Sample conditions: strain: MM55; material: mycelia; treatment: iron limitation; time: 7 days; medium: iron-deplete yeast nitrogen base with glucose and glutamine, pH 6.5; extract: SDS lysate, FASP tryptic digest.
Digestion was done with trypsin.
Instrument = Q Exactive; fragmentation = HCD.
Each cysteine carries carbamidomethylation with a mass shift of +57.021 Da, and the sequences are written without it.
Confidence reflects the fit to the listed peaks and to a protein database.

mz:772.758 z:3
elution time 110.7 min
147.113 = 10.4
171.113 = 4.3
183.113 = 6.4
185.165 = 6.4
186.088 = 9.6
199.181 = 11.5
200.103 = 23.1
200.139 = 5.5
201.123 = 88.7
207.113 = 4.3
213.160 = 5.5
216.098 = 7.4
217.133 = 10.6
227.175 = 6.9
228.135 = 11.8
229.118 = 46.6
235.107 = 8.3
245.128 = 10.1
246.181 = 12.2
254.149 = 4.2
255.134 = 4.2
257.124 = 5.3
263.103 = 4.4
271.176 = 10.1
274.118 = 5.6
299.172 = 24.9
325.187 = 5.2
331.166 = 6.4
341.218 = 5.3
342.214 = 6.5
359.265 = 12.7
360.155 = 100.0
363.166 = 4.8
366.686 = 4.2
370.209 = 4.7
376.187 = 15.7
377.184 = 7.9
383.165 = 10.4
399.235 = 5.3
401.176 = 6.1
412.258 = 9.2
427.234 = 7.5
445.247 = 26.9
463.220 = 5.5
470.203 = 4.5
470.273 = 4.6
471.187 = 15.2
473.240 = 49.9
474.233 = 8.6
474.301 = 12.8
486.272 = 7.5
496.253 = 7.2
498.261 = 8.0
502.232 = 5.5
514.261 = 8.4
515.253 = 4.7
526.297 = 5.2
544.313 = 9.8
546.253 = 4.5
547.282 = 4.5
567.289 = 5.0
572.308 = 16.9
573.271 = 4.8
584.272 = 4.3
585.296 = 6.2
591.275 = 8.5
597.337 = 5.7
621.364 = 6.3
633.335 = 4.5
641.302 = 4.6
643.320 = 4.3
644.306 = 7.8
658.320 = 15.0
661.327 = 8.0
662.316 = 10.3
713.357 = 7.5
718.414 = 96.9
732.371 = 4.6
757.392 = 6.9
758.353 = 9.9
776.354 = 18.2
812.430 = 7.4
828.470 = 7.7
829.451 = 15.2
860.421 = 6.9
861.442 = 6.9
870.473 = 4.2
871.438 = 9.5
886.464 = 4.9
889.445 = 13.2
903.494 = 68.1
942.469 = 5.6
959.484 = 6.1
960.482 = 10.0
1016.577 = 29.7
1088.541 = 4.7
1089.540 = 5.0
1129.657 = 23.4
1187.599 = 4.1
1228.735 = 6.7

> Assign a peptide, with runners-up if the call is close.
{"DLFSGAAGGIAQVLIGQPFDIVK": "secure"}

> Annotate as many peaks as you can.
147.113 (y1), 171.113 (internal GI), 185.165 (internal VL-CO), 186.088 (internal GQ), 199.181 (internal LI-CO), 200.103 (internal AQ), 200.139 (internal QV-CO), 201.123 (a2), 207.113 (internal FS-CO), 213.160 (internal VL), 216.098 (internal SGA), 217.133 (internal PF-CO), 227.175 (internal LI), 228.135 (internal QV), 229.118 (b2), 235.107 (internal FS), 245.128 (internal PF), 246.181 (y2), 257.124 (internal GAAG), 263.103 (internal FD), 299.172 (internal AQV), 341.218 (internal QVL), 359.265 (y3), 360.155 (internal PFD), 363.166 (internal FSGA), 370.209 (internal GIAQ), 376.187 (b3), 412.258 (internal IAQV), 463.220 (b4), 473.240 (internal PFDI), 474.301 (y4), 502.232 (b5-H2O), 572.308 (internal PFDIV), 573.271 (b6-H2O), 591.275 (b6), 621.364 (y5), 644.306 (b7-H2O), 662.316 (b7), 718.414 (y6), 758.353 (b9-H2O), 776.354 (b9), 828.470 (y7-H2O), 829.451 (y7-NH3), 861.442 (a10), 871.438 (b10-H2O), 886.464 (y8-NH3), 889.445 (b10), 903.494 (y8), 942.469 (b11-H2O), 960.482 (b11), 1016.577 (y9), 1088.541 (b12), 1089.540 (b12 M+1), 1129.657 (y10), 1187.599 (b13), 1228.735 (y11)